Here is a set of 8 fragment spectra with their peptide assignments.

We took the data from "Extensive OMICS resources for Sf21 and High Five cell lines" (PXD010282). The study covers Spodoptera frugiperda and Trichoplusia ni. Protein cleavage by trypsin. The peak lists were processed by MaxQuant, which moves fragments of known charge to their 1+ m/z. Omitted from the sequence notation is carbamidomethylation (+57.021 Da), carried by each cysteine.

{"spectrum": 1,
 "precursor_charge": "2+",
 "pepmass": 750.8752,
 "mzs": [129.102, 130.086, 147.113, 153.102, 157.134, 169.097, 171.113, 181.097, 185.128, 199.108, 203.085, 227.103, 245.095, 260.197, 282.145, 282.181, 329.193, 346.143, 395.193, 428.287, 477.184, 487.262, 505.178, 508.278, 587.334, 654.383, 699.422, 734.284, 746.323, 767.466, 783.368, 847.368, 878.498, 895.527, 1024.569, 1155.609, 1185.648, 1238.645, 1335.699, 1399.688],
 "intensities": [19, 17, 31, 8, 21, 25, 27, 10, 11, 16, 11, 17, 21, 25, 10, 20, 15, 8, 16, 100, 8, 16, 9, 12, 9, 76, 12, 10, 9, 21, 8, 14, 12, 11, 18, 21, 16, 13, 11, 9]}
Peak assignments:
129.102,y1-H2O
130.086,y1-NH3
147.113,y1
157.134,internal-AI-CO
169.097,internal-PA
171.113,a2
181.097,b2-H2O
185.128,internal-AI
199.108,b2
227.103,internal-PE
245.095,internal-PM(+15.99)
260.197,y2
282.145,b3-CH4SO
282.181,internal-PAI
346.143,b3
395.193,internal-PEPA
428.287,y4
477.184,b4
505.178,internal-PM(+15.99)ME
508.278,internal-PEPAI
654.383,y6
734.284,b6
746.323,internal-PM(+15.99)MEQL
767.466,y7
783.368,b7-CH4SO
847.368,b7
878.498,y8-NH3
895.527,y8
1024.569,y9
1155.609,y10
1238.645,y11-CH4SO
1335.699,y12-CH4SO
1399.688,y12
Best match: TPM(+15.99)MEQLPEPAIK
Est. probability: 0.99
Mods: oxidation on M3; Calculated monoisotopic mass: 1499.7364 Da; Cleavages seen: 10 of 12; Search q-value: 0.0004

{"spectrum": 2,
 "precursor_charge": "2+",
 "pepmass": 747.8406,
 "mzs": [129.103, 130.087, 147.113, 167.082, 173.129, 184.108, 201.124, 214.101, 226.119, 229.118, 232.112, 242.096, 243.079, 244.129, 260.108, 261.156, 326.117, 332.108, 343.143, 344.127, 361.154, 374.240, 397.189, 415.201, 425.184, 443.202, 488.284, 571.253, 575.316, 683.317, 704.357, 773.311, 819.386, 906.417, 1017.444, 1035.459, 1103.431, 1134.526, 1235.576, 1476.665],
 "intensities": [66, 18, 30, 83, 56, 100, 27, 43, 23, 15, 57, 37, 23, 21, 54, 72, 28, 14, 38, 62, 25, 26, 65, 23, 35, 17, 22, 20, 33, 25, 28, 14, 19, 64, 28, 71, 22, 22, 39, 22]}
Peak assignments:
129.103,y1-H2O
130.087,y1-NH3
147.113,y1
173.129,internal-TV-CO
201.124,internal-TV
229.118,internal-VE
232.112,a2
242.096,b2-H2O
243.079,b2-NH3
244.129,y2-NH3
260.108,b2
261.156,y2
332.108,internal-ESD
343.143,b3-H2O
344.127,b3-NH3
361.154,b3
374.240,y3
488.284,y4
571.253,b5-H2O
575.316,y5
704.357,y6
773.311,b7-H2O
819.386,y7
906.417,y8
1017.444,y9-H2O
1035.459,y9
1103.431,b10-H2O
1134.526,y10
1235.576,y11
Best match: QMTVESDESNLNK
Est. probability: 0.99
Mods: none; Calculated monoisotopic mass: 1493.6668 Da; Cleavages seen: 11 of 12; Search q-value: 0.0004

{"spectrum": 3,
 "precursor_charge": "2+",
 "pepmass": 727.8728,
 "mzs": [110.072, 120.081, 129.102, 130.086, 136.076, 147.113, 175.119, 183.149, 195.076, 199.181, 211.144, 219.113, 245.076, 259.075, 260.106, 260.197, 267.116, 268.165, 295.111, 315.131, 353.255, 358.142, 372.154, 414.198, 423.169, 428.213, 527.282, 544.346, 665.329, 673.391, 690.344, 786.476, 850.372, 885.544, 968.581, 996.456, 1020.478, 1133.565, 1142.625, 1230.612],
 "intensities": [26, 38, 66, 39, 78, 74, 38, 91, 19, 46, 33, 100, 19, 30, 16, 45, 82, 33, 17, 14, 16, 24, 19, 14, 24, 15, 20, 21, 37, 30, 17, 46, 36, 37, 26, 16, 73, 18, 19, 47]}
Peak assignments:
129.102,y1-H2O
130.086,y1-NH3
136.076,Y immonium
147.113,y1
260.197,y2
267.116,a2
295.111,b2
315.131,internal-ENA
414.198,internal-ENAV
423.169,b3
428.213,internal-IENA
544.346,y5
673.391,y6
786.476,y7
885.544,y8
968.581,y9-CH4SO
1142.625,y10-H2O
Best match: YMQM(+15.99)VIENAVIK
Est. probability: 0.99
Mods: oxidation on M4; Calculated monoisotopic mass: 1453.7309 Da; Cleavages seen: 8 of 11; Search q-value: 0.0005

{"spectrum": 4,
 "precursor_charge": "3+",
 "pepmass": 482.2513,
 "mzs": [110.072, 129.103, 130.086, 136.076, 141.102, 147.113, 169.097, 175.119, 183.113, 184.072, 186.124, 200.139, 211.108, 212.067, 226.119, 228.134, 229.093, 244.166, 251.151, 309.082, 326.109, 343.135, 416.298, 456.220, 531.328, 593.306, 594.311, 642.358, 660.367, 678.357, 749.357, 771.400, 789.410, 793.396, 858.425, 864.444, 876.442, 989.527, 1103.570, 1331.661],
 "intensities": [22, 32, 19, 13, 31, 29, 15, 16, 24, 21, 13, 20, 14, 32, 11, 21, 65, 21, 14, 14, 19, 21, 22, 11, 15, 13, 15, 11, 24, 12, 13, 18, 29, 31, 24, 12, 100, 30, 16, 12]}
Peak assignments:
129.103,y1-H2O
130.086,y1-NH3
147.113,y1
200.139,a2
211.108,b2-NH3
228.134,b2
229.093,internal-NN
343.135,internal-NNN
416.298,y3
456.220,b4
531.328,y4
642.358,y5-H2O
660.367,y5
771.400,y6-H2O
789.410,y6
858.425,y7-H2O
876.442,y7
989.527,y8
1103.570,y9
1331.661,y11
Best match: INNNLSEEDRLK
Est. probability: 0.99
Mods: none; Calculated monoisotopic mass: 1443.7318 Da; Cleavages seen: 10 of 11; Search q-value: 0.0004

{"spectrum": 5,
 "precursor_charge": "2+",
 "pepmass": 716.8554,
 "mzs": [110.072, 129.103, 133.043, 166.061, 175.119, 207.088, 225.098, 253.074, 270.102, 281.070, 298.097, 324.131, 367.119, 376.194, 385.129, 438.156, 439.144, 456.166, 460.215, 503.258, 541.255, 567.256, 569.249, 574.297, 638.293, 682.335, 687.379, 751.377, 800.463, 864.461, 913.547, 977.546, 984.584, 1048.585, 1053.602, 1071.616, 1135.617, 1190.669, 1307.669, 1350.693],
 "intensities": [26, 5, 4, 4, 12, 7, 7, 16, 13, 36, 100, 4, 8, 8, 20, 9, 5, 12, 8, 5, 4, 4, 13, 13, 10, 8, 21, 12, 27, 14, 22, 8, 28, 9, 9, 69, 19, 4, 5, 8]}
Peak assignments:
110.072,H immonium
133.043,a1
175.119,y1
207.088,internal-HS-H2O
225.098,internal-HS
270.102,a2
298.097,b2
367.119,b3-H2O
376.194,y7^2
385.129,b3
438.156,b4-H2O
456.166,b4
503.258,y5-CH4SO
541.255,a5
567.256,y5
569.249,b5
574.297,y6-CH4SO
638.293,y6
682.335,b6
687.379,y7-CH4SO
751.377,y7
800.463,y8-CH4SO
864.461,y8
913.547,y9-CH4SO
977.546,y9
984.584,y10-CH4SO
1048.585,y10
1071.616,y11-CH4SO
1135.617,y11
Best match: CHSALLLATM(+15.99)GSR
Est. probability: 0.99
Mods: oxidation on M10; Calculated monoisotopic mass: 1431.6963 Da; Cleavages seen: 8 of 12; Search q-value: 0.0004

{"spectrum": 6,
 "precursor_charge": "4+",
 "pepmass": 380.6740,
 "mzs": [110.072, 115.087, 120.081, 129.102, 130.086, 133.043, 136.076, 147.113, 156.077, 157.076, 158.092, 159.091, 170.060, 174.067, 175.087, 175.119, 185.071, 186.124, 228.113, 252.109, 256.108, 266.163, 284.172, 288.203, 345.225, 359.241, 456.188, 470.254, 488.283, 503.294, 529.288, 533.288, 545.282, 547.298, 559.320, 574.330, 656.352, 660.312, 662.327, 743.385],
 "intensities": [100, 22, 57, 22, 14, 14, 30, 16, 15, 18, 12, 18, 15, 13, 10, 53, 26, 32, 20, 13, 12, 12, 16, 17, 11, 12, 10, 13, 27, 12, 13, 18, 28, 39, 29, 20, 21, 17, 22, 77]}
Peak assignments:
110.072,H immonium
120.081,F immonium
129.102,y1-H2O
130.086,y1-NH3
133.043,C(cam) immonium
136.076,Y immonium
147.113,y1
266.163,y2-H2O
284.172,y2
545.282,y4
660.312,y5
Best match: ACGYHGTLDFNHK
Est. probability: 0.90
Mods: only the fixed ones; Calculated monoisotopic mass: 1518.6674 Da; Cleavages seen: 4 of 12; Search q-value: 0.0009

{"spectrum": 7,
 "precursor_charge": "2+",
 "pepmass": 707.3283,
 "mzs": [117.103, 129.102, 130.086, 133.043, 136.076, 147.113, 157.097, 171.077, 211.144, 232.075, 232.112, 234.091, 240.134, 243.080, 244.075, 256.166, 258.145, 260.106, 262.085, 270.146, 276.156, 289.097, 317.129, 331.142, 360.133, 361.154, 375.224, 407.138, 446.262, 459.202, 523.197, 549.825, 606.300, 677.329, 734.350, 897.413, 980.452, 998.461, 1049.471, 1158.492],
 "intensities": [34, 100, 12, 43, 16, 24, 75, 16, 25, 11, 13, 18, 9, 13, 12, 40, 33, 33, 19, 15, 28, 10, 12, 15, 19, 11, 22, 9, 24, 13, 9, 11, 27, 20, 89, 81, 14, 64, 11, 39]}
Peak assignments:
129.102,a2
130.086,y1-NH3
133.043,C(cam) immonium
136.076,Y immonium
147.113,y1
157.097,b2
232.075,internal-AC
232.112,internal-VC-CO
234.091,internal-CT-CO
244.075,internal-CT-H2O
256.166,b3
258.145,y2-H2O
260.106,internal-VC
262.085,internal-CT
276.156,y2
289.097,internal-GAC
331.142,internal-CAV
360.133,internal-GACA
361.154,internal-VCT
375.224,y3
446.262,y4
677.329,y6
734.350,y7
897.413,y8
980.452,y9-H2O
998.461,y9
1158.492,y10
Best match: GVVCTYGACAVEK
Est. probability: 0.99
Mods: only the fixed ones; Calculated monoisotopic mass: 1412.6428 Da; Cleavages seen: 10 of 12; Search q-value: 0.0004

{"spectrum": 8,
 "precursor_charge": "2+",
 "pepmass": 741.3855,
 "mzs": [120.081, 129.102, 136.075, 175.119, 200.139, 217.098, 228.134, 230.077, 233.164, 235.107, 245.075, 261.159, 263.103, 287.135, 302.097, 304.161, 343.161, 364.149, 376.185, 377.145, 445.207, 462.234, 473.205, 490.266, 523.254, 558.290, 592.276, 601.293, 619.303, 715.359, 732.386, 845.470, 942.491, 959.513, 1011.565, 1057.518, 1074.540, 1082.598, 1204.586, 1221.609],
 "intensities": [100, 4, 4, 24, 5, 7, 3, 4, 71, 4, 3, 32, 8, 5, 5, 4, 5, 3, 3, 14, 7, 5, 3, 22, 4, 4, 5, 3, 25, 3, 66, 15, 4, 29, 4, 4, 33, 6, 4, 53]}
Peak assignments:
120.081,F immonium
175.119,y1
200.139,internal-NI-CO
228.134,internal-NI
230.077,internal-DN
233.164,a2
235.107,internal-FD-CO
261.159,b2
263.103,internal-FD
287.135,y2-NH3
304.161,y2
343.161,internal-DNI
376.185,internal-LFD
377.145,internal-FDN
490.266,y4
523.254,b4
601.293,y5-H2O
619.303,y5
715.359,y6-NH3
732.386,y6
845.470,y7
942.491,y8-NH3
959.513,y8
1057.518,y9-NH3
1074.540,y9
1204.586,y10-NH3
1221.609,y10
Best match: FLFDNIIESVER
Est. probability: 0.99
Mods: none; Calculated monoisotopic mass: 1480.7562 Da; Cleavages seen: 9 of 11; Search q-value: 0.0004